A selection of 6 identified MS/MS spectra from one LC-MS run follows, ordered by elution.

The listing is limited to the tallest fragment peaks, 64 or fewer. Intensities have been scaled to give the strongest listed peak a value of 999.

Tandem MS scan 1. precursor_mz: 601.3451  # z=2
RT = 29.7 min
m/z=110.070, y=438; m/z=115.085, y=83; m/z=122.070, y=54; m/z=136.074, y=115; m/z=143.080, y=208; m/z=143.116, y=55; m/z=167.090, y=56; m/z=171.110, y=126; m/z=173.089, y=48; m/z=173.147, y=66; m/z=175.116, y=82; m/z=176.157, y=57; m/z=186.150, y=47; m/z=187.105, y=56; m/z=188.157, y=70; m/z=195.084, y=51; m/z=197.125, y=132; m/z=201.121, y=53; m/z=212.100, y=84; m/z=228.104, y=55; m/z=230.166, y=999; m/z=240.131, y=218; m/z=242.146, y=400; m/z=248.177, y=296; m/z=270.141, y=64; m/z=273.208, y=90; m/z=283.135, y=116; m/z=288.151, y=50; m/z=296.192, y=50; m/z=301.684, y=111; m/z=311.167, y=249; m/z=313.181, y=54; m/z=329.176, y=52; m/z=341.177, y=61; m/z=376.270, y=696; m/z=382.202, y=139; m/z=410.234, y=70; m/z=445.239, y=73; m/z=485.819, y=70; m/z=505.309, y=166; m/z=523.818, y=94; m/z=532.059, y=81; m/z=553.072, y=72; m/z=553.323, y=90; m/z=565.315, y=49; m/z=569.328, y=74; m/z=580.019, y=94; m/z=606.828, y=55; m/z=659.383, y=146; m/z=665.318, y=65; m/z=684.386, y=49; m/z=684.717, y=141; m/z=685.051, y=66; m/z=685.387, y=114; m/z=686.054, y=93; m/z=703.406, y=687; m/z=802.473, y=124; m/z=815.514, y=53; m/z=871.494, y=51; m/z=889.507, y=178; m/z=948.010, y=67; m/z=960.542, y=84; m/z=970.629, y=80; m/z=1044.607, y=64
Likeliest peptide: AAVASVTPEK(tmt)
ID confidence: 99%
Chemical formula: C50[13C]4H93N12[15N]O17
Calculated monoisotopic mass: 1200.6917 Da
Taxon: Mus musculus
Matched peaks:
m/z=110.070, y=438, ann=?; m/z=115.085, y=83, ann=a2; m/z=122.070, y=54, ann=?; m/z=136.074, y=115, ann=?; m/z=143.080, y=208, ann=b2; m/z=143.116, y=55, ann=?; m/z=167.090, y=56, ann=?; m/z=171.110, y=126, ann=?; m/z=173.089, y=48, ann=?; m/z=173.147, y=66, ann=?; m/z=175.116, y=82, ann=?; m/z=176.157, y=57, ann=?; m/z=186.150, y=47, ann=?; m/z=187.105, y=56, ann=?; m/z=188.157, y=70, ann=?; m/z=195.084, y=51, ann=?; m/z=197.125, y=132, ann=?; m/z=201.121, y=53, ann=?; m/z=212.100, y=84, ann=?; m/z=228.104, y=55, ann=?; m/z=230.166, y=999, ann=tag ion; m/z=240.131, y=218, ann=?; m/z=242.146, y=400, ann=b3; m/z=248.177, y=296, ann=?; m/z=270.141, y=64, ann=int. SVT-H2O; m/z=273.208, y=90, ann=?; m/z=283.135, y=116, ann=?; m/z=288.151, y=50, ann=int. SVT; m/z=296.192, y=50, ann=?; m/z=301.684, y=111, ann=?; m/z=311.167, y=249, ann=?; m/z=313.181, y=54, ann=b4; m/z=329.176, y=52, ann=int. AVAS; m/z=341.177, y=61, ann=?; m/z=376.270, y=696, ann=y1; m/z=382.202, y=139, ann=b5-H2O; m/z=410.234, y=70, ann=?; m/z=445.239, y=73, ann=?; m/z=485.819, y=70, ann=?; m/z=505.309, y=166, ann=y2; m/z=523.818, y=94, ann=?; m/z=532.059, y=81, ann=?; m/z=553.072, y=72, ann=?; m/z=553.323, y=90, ann=?; m/z=565.315, y=49, ann=?; m/z=569.328, y=74, ann=?; m/z=580.019, y=94, ann=?; m/z=606.828, y=55, ann=?; m/z=659.383, y=146, ann=?; m/z=665.318, y=65, ann=?; m/z=684.386, y=49, ann=?; m/z=684.717, y=141, ann=?; m/z=685.051, y=66, ann=?; m/z=685.387, y=114, ann=?; m/z=686.054, y=93, ann=?; m/z=703.406, y=687, ann=y4; m/z=802.473, y=124, ann=y5; m/z=815.514, y=53, ann=?; m/z=871.494, y=51, ann=y6-H2O; m/z=889.507, y=178, ann=y6; m/z=948.010, y=67, ann=?; m/z=960.542, y=84, ann=y7; m/z=970.629, y=80, ann=?; m/z=1044.607, y=64, ann=?

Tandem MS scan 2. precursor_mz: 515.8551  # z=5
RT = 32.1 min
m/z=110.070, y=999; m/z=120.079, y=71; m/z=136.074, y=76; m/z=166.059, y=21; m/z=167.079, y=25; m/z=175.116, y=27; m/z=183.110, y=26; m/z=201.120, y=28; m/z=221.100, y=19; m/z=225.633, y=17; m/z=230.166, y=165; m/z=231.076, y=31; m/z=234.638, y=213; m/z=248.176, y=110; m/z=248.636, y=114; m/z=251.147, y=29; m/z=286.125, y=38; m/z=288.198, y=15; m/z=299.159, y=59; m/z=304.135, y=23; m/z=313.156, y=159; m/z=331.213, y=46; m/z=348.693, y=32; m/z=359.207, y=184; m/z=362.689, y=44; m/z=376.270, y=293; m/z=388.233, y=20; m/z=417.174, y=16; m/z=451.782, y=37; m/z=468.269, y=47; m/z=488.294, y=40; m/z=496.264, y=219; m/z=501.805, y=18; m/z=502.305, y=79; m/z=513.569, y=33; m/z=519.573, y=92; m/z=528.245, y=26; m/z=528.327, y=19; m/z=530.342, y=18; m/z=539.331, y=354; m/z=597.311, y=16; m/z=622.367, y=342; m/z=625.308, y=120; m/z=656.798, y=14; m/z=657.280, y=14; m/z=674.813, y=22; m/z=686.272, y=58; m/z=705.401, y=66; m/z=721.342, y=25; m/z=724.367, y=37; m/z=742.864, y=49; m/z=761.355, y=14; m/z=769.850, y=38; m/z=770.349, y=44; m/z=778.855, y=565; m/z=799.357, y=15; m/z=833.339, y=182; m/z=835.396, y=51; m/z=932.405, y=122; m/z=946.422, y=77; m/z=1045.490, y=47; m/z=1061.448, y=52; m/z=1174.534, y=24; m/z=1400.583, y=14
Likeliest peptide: (tmt)-EHEVFQRDGNDLHM(ox)T(-h2o)YK(tmt)
ID confidence: 90%
Chemical formula: C107[13C]8H173N29[15N]2O34S
Calculated monoisotopic mass: 2574.2691 Da
Taxon: Mus musculus
Matched peaks:
m/z=110.070, y=999, ann=imm H; m/z=120.079, y=71, ann=imm F; m/z=136.074, y=76, ann=imm Y; m/z=166.059, y=21, ann=?; m/z=167.079, y=25, ann=?; m/z=175.116, y=27, ann=?; m/z=183.110, y=26, ann=?; m/z=201.120, y=28, ann=?; m/z=221.100, y=19, ann=?; m/z=225.633, y=17, ann=?; m/z=230.166, y=165, ann=tag ion; m/z=231.076, y=31, ann=int. M(ox)T(-h2o); m/z=234.638, y=213, ann=?; m/z=248.176, y=110, ann=?; m/z=248.636, y=114, ann=b2^2; m/z=251.147, y=29, ann=int. LH; m/z=286.125, y=38, ann=?; m/z=288.198, y=15, ann=?; m/z=299.159, y=59, ann=?; m/z=304.135, y=23, ann=?; m/z=313.156, y=159, ann=b3^2; m/z=331.213, y=46, ann=a1; m/z=348.693, y=32, ann=?; m/z=359.207, y=184, ann=b1; m/z=362.689, y=44, ann=b4^2; m/z=376.270, y=293, ann=y1; m/z=388.233, y=20, ann=?; m/z=417.174, y=16, ann=?; m/z=451.782, y=37, ann=?; m/z=468.269, y=47, ann=a2; m/z=488.294, y=40, ann=?; m/z=496.264, y=219, ann=b2; m/z=501.805, y=18, ann=?; m/z=502.305, y=79, ann=?; m/z=513.569, y=33, ann=?; m/z=519.573, y=92, ann=b11^3; m/z=528.245, y=26, ann=?; m/z=528.327, y=19, ann=?; m/z=530.342, y=18, ann=?; m/z=539.331, y=354, ann=y2; m/z=597.311, y=16, ann=a3; m/z=622.367, y=342, ann=y3; m/z=625.308, y=120, ann=b3; m/z=656.798, y=14, ann=?; m/z=657.280, y=14, ann=?; m/z=674.813, y=22, ann=?; m/z=686.272, y=58, ann=?; m/z=705.401, y=66, ann=y4-CH4SO; m/z=721.342, y=25, ann=b10^2; m/z=724.367, y=37, ann=b4; m/z=742.864, y=49, ann=?; m/z=761.355, y=14, ann=?; m/z=769.850, y=38, ann=b11-H2O^2; m/z=770.349, y=44, ann=b11-NH3^2; m/z=778.855, y=565, ann=b11^2; m/z=799.357, y=15, ann=?; m/z=833.339, y=182, ann=?; m/z=835.396, y=51, ann=b12^2; m/z=932.405, y=122, ann=?; m/z=946.422, y=77, ann=?; m/z=1045.490, y=47, ann=?; m/z=1061.448, y=52, ann=?; m/z=1174.534, y=24, ann=?; m/z=1400.583, y=14, ann=?

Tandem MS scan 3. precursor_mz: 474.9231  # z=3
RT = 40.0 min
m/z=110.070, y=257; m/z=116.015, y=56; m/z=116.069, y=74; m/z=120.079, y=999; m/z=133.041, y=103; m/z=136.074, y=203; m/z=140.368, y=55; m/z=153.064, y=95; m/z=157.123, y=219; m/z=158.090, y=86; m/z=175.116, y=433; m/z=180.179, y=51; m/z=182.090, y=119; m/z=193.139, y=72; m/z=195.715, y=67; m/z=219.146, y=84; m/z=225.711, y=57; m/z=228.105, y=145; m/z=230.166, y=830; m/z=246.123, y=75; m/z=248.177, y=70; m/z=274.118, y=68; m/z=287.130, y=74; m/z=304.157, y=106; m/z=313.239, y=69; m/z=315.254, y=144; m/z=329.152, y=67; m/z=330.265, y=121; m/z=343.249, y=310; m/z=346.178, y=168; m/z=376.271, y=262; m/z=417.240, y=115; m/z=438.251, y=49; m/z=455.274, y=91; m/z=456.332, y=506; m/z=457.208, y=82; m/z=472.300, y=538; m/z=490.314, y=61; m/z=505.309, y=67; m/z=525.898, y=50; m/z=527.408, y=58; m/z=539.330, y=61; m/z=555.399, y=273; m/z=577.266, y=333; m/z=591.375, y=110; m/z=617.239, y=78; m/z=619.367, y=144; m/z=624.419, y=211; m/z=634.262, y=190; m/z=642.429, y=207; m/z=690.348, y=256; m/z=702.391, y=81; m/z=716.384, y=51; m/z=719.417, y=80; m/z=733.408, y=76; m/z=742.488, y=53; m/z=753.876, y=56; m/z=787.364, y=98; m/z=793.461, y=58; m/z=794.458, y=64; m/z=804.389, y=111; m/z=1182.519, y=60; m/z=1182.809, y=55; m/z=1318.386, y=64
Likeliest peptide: K(tmt)NFNIC(cam)LER
ID confidence: 90%
Alternatives: (tmt)-KNFNIC(cam)LER 10%
Chemical formula: C59[13C]4H104N17[15N]O17S
Calculated monoisotopic mass: 1421.7652 Da
Taxon: Mus musculus
Matched peaks (best match):
m/z=110.070, y=257, ann=?; m/z=116.015, y=56, ann=?; m/z=116.069, y=74, ann=?; m/z=120.079, y=999, ann=imm F; m/z=133.041, y=103, ann=imm C(cam); m/z=136.074, y=203, ann=?; m/z=140.368, y=55, ann=?; m/z=153.064, y=95, ann=?; m/z=157.123, y=219, ann=?; m/z=158.090, y=86, ann=y1-NH3; m/z=175.116, y=433, ann=y1; m/z=180.179, y=51, ann=?; m/z=182.090, y=119, ann=?; m/z=193.139, y=72, ann=?; m/z=195.715, y=67, ann=?; m/z=219.146, y=84, ann=?; m/z=225.711, y=57, ann=?; m/z=228.105, y=145, ann=?; m/z=230.166, y=830, ann=tag ion; m/z=246.123, y=75, ann=?; m/z=248.177, y=70, ann=?; m/z=274.118, y=68, ann=?; m/z=287.130, y=74, ann=y2-NH3; m/z=304.157, y=106, ann=y2; m/z=313.239, y=69, ann=?; m/z=315.254, y=144, ann=?; m/z=329.152, y=67, ann=?; m/z=330.265, y=121, ann=a1; m/z=343.249, y=310, ann=?; m/z=346.178, y=168, ann=?; m/z=376.271, y=262, ann=?; m/z=417.240, y=115, ann=y3; m/z=438.251, y=49, ann=?; m/z=455.274, y=91, ann=b2-NH3; m/z=456.332, y=506, ann=?; m/z=457.208, y=82, ann=?; m/z=472.300, y=538, ann=b2; m/z=490.314, y=61, ann=?; m/z=505.309, y=67, ann=?; m/z=525.898, y=50, ann=?; m/z=527.408, y=58, ann=?; m/z=539.330, y=61, ann=?; m/z=555.399, y=273, ann=?; m/z=577.266, y=333, ann=y4; m/z=591.375, y=110, ann=a3; m/z=617.239, y=78, ann=?; m/z=619.367, y=144, ann=b3; m/z=624.419, y=211, ann=?; m/z=634.262, y=190, ann=?; m/z=642.429, y=207, ann=?; m/z=690.348, y=256, ann=y5; m/z=702.391, y=81, ann=?; m/z=716.384, y=51, ann=b4-NH3; m/z=719.417, y=80, ann=?; m/z=733.408, y=76, ann=b4; m/z=742.488, y=53, ann=?; m/z=753.876, y=56, ann=?; m/z=787.364, y=98, ann=y6-NH3; m/z=793.461, y=58, ann=?; m/z=794.458, y=64, ann=?; m/z=804.389, y=111, ann=y6; m/z=1182.519, y=60, ann=?; m/z=1182.809, y=55, ann=?; m/z=1318.386, y=64, ann=?

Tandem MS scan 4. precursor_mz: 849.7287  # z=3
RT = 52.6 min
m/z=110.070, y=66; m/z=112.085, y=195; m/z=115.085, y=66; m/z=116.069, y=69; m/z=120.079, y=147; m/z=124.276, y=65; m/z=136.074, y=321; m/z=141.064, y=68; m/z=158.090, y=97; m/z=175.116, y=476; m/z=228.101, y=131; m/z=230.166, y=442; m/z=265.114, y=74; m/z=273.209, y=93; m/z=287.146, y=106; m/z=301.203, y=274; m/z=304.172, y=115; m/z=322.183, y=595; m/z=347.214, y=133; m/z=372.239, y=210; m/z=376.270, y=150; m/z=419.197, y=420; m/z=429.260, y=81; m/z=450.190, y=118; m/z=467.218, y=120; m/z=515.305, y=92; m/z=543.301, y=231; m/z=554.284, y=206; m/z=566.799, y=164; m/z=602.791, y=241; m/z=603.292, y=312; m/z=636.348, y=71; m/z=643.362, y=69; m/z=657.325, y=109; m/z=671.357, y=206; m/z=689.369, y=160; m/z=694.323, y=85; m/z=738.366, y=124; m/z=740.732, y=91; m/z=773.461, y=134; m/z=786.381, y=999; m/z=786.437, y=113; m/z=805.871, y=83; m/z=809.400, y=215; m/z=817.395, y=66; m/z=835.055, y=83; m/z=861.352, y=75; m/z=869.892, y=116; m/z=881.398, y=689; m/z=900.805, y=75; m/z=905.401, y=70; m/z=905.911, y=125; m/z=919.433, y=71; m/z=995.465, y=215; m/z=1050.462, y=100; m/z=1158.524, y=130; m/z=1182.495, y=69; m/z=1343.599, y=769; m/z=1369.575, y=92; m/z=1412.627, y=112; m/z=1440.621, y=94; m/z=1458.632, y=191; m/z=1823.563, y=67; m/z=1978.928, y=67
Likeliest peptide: (tmt)-AAGNQN(deam)FRN(deam)GQYGEASALYER
ID confidence: 99%
Chemical formula: C106[13C]4H164N31[15N]O38
Calculated monoisotopic mass: 2546.1989 Da
Taxon: Mus musculus
Matched peaks:
m/z=110.070, y=66, ann=?; m/z=112.085, y=195, ann=imm R-NH3; m/z=115.085, y=66, ann=?; m/z=116.069, y=69, ann=?; m/z=120.079, y=147, ann=imm F; m/z=124.276, y=65, ann=?; m/z=136.074, y=321, ann=imm Y; m/z=141.064, y=68, ann=?; m/z=158.090, y=97, ann=y1-NH3; m/z=175.116, y=476, ann=y1; m/z=228.101, y=131, ann=?; m/z=230.166, y=442, ann=tag ion; m/z=265.114, y=74, ann=?; m/z=273.209, y=93, ann=a1; m/z=287.146, y=106, ann=?; m/z=301.203, y=274, ann=b1; m/z=304.172, y=115, ann=int. FR; m/z=322.183, y=595, ann=?; m/z=347.214, y=133, ann=?; m/z=372.239, y=210, ann=b2; m/z=376.270, y=150, ann=?; m/z=419.197, y=420, ann=int. N(deam)FR; m/z=429.260, y=81, ann=b3; m/z=450.190, y=118, ann=y3-NH3; m/z=467.218, y=120, ann=y3; m/z=515.305, y=92, ann=a4; m/z=543.301, y=231, ann=b4; m/z=554.284, y=206, ann=?; m/z=566.799, y=164, ann=?; m/z=602.791, y=241, ann=b9^2; m/z=603.292, y=312, ann=b9^2+i; m/z=636.348, y=71, ann=?; m/z=643.362, y=69, ann=a5; m/z=657.325, y=109, ann=?; m/z=671.357, y=206, ann=b5; m/z=689.369, y=160, ann=?; m/z=694.323, y=85, ann=?; m/z=738.366, y=124, ann=y6; m/z=740.732, y=91, ann=?; m/z=773.461, y=134, ann=?; m/z=786.381, y=999, ann=b6; m/z=786.437, y=113, ann=?; m/z=805.871, y=83, ann=?; m/z=809.400, y=215, ann=y7; m/z=817.395, y=66, ann=?; m/z=835.055, y=83, ann=?; m/z=861.352, y=75, ann=?; m/z=869.892, y=116, ann=b14^2; m/z=881.398, y=689, ann=y15^2; m/z=900.805, y=75, ann=?; m/z=905.401, y=70, ann=b15^2; m/z=905.911, y=125, ann=b15^2+i; m/z=919.433, y=71, ann=?; m/z=995.465, y=215, ann=y9; m/z=1050.462, y=100, ann=?; m/z=1158.524, y=130, ann=y10; m/z=1182.495, y=69, ann=?; m/z=1343.599, y=769, ann=y12; m/z=1369.575, y=92, ann=?; m/z=1412.627, y=112, ann=?; m/z=1440.621, y=94, ann=y13-H2O; m/z=1458.632, y=191, ann=y13; m/z=1823.563, y=67, ann=?; m/z=1978.928, y=67, ann=?

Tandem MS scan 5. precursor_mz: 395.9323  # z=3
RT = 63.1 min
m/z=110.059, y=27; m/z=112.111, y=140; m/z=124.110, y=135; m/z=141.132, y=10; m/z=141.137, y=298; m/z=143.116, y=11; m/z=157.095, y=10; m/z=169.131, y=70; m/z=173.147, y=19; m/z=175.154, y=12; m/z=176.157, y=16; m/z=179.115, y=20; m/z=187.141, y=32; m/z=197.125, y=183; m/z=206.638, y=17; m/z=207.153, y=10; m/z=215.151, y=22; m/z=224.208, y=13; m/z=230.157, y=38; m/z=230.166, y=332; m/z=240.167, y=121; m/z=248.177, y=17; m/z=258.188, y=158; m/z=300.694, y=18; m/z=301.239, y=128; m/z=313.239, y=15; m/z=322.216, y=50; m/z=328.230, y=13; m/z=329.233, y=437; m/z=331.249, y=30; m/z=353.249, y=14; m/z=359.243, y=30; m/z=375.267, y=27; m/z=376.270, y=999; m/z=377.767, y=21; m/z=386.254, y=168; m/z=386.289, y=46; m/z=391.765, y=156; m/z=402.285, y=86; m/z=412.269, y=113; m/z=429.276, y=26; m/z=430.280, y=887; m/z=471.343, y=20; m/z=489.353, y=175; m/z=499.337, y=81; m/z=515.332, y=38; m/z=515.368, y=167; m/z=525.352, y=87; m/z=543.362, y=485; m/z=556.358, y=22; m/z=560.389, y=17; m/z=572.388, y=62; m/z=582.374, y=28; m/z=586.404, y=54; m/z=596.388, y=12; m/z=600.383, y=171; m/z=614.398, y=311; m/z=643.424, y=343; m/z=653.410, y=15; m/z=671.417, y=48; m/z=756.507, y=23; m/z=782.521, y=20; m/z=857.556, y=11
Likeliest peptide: (tmt)-VTLAT(-h2o)LK(tmt)
ID confidence: 90%
Chemical formula: C50[13C]8H102N10[15N]2O13
Calculated monoisotopic mass: 1184.7898 Da
Taxon: Mus musculus
Matched peaks:
m/z=110.059, y=27, ann=?; m/z=112.111, y=140, ann=?; m/z=124.110, y=135, ann=?; m/z=141.132, y=10, ann=?; m/z=141.137, y=298, ann=?; m/z=143.116, y=11, ann=?; m/z=157.095, y=10, ann=?; m/z=169.131, y=70, ann=int. T(-h2o)L-CO; m/z=173.147, y=19, ann=?; m/z=175.154, y=12, ann=?; m/z=176.157, y=16, ann=?; m/z=179.115, y=20, ann=int. T(-h2o)L-H2O; m/z=187.141, y=32, ann=?; m/z=197.125, y=183, ann=int. T(-h2o)L; m/z=206.638, y=17, ann=?; m/z=207.153, y=10, ann=?; m/z=215.151, y=22, ann=?; m/z=224.208, y=13, ann=?; m/z=230.157, y=38, ann=?; m/z=230.166, y=332, ann=tag ion; m/z=240.167, y=121, ann=?; m/z=248.177, y=17, ann=?; m/z=258.188, y=158, ann=?; m/z=300.694, y=18, ann=?; m/z=301.239, y=128, ann=a1; m/z=313.239, y=15, ann=?; m/z=322.216, y=50, ann=y4^2; m/z=328.230, y=13, ann=?; m/z=329.233, y=437, ann=b1; m/z=331.249, y=30, ann=?; m/z=353.249, y=14, ann=?; m/z=359.243, y=30, ann=y1-NH3; m/z=375.267, y=27, ann=?; m/z=376.270, y=999, ann=y1; m/z=377.767, y=21, ann=?; m/z=386.254, y=168, ann=?; m/z=386.289, y=46, ann=?; m/z=391.765, y=156, ann=?; m/z=402.285, y=86, ann=a2; m/z=412.269, y=113, ann=b2-H2O; m/z=429.276, y=26, ann=y6^2; m/z=430.280, y=887, ann=b2; m/z=471.343, y=20, ann=y2-H2O; m/z=489.353, y=175, ann=y2; m/z=499.337, y=81, ann=?; m/z=515.332, y=38, ann=?; m/z=515.368, y=167, ann=a3; m/z=525.352, y=87, ann=b3-H2O; m/z=543.362, y=485, ann=b3; m/z=556.358, y=22, ann=?; m/z=560.389, y=17, ann=?; m/z=572.388, y=62, ann=y3; m/z=582.374, y=28, ann=?; m/z=586.404, y=54, ann=a4; m/z=596.388, y=12, ann=b4-H2O; m/z=600.383, y=171, ann=?; m/z=614.398, y=311, ann=b4; m/z=643.424, y=343, ann=y4; m/z=653.410, y=15, ann=?; m/z=671.417, y=48, ann=?; m/z=756.507, y=23, ann=y5; m/z=782.521, y=20, ann=?; m/z=857.556, y=11, ann=y6

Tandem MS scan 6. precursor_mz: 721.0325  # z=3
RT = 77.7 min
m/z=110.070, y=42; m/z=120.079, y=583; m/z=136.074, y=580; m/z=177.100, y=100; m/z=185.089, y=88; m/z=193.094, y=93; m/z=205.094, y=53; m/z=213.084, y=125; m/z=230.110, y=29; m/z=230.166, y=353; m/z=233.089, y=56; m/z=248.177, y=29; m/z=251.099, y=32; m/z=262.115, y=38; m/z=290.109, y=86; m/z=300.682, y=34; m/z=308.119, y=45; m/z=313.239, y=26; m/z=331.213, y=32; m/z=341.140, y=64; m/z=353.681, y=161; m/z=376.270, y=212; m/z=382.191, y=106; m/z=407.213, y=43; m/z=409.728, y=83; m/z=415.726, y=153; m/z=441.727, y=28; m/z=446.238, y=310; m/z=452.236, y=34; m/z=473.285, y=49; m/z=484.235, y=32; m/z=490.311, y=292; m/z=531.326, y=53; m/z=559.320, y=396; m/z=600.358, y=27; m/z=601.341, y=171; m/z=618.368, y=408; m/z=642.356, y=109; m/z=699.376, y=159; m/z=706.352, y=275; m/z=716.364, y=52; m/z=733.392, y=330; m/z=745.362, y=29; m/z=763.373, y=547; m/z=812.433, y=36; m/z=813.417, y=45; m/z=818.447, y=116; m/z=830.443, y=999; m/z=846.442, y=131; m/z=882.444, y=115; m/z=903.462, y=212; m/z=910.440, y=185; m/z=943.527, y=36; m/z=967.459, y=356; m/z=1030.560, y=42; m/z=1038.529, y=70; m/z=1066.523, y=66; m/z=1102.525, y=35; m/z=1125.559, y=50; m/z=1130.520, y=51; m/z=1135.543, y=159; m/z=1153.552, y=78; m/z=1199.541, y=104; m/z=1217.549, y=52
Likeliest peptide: (tmt)-TDLM(ox)GFGYSLPDQNK(tmt) isolated at M+1
ID confidence: 99%
Chemical formula: C90[13C]8H152N20[15N]2O30S
Calculated monoisotopic mass: 2159.0975 Da
Taxon: Mus musculus
Matched peaks:
m/z=110.070, y=42, ann=?; m/z=120.079, y=583, ann=imm F; m/z=136.074, y=580, ann=imm Y; m/z=177.100, y=100, ann=int. GF-CO; m/z=185.089, y=88, ann=int. PD-CO; m/z=193.094, y=93, ann=?; m/z=205.094, y=53, ann=int. GF; m/z=213.084, y=125, ann=int. PD; m/z=230.110, y=29, ann=?; m/z=230.166, y=353, ann=tag ion; m/z=233.089, y=56, ann=int. YS-H2O; m/z=248.177, y=29, ann=?; m/z=251.099, y=32, ann=int. YS; m/z=262.115, y=38, ann=int. GFG; m/z=290.109, y=86, ann=int. GYS-H2O; m/z=300.682, y=34, ann=?; m/z=308.119, y=45, ann=int. GYS; m/z=313.239, y=26, ann=?; m/z=331.213, y=32, ann=b1; m/z=341.140, y=64, ann=int. PDQ; m/z=353.681, y=161, ann=?; m/z=376.270, y=212, ann=y1; m/z=382.191, y=106, ann=?; m/z=407.213, y=43, ann=y5-NH3^2; m/z=409.728, y=83, ann=?; m/z=415.726, y=153, ann=y5^2; m/z=441.727, y=28, ann=?; m/z=446.238, y=310, ann=b2; m/z=452.236, y=34, ann=?; m/z=473.285, y=49, ann=y2-NH3; m/z=484.235, y=32, ann=?; m/z=490.311, y=292, ann=y2; m/z=531.326, y=53, ann=a3; m/z=559.320, y=396, ann=b3; m/z=600.358, y=27, ann=y3-H2O; m/z=601.341, y=171, ann=y3-NH3; m/z=618.368, y=408, ann=y3; m/z=642.356, y=109, ann=b4-CH4SO; m/z=699.376, y=159, ann=b5-CH4SO; m/z=706.352, y=275, ann=b4; m/z=716.364, y=52, ann=y4-NH3; m/z=733.392, y=330, ann=y4; m/z=745.362, y=29, ann=b5-H2O; m/z=763.373, y=547, ann=b5; m/z=812.433, y=36, ann=y5-H2O; m/z=813.417, y=45, ann=y5-NH3; m/z=818.447, y=116, ann=?; m/z=830.443, y=999, ann=y5; m/z=846.442, y=131, ann=b6-CH4SO; m/z=882.444, y=115, ann=a6; m/z=903.462, y=212, ann=b7-CH4SO; m/z=910.440, y=185, ann=b6; m/z=943.527, y=36, ann=y6; m/z=967.459, y=356, ann=b7; m/z=1030.560, y=42, ann=y7; m/z=1038.529, y=70, ann=?; m/z=1066.523, y=66, ann=b8-CH4SO; m/z=1102.525, y=35, ann=a8; m/z=1125.559, y=50, ann=?; m/z=1130.520, y=51, ann=b8; m/z=1135.543, y=159, ann=?; m/z=1153.552, y=78, ann=b9-CH4SO; m/z=1199.541, y=104, ann=b9-H2O; m/z=1217.549, y=52, ann=b9

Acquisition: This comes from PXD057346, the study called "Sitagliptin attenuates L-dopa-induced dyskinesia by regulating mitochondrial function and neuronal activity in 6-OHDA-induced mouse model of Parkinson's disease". Sample: Mus musculus. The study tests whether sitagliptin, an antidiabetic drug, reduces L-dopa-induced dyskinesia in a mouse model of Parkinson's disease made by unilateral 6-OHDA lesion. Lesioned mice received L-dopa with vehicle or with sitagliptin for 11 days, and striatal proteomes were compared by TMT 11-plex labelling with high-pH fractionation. Striatal proteins digested on S-Trap with trypsin/LysC, TMT 11-plex labelled, pooled, high-pH reversed-phase fractionated into 24 fractions; nanoLC on C18 with Orbitrap Exploris 240 plus FAIMS Pro (CV -45/-60), HCD MS/MS. Conditions of this sample: run type: fraction series; material: striatum; mixed conditions: vehicle + L-dopa and sitagliptin + L-dopa; fraction: fraction 01. Proteins were cut into peptides with trypsin. Fragmentation was carried out by HCD, with Orbitrap Exploris 240 as the instrument.